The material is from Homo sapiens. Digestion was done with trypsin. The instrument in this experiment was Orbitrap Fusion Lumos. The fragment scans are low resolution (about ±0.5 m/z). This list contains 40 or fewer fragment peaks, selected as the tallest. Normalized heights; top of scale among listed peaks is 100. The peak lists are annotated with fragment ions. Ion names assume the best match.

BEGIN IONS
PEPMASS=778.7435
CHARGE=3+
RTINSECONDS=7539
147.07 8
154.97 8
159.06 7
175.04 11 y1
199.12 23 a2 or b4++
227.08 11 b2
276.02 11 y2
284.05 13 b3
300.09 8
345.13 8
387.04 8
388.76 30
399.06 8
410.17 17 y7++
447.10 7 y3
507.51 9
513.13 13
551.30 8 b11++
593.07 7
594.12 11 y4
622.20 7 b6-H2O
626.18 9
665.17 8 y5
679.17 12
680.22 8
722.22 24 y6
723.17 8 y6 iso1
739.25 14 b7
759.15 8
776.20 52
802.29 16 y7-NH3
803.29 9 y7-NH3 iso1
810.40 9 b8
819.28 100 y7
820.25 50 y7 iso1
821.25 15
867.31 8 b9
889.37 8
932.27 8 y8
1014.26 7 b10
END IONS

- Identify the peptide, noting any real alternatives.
  IIGLDQVAGM[Oxidation]SETALPGAFK[Carbamyl]TR
Reliability: 0.90

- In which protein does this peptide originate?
  Myosin-9 (MYH9, P35579), residues 618 to 639.

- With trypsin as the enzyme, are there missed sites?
  No.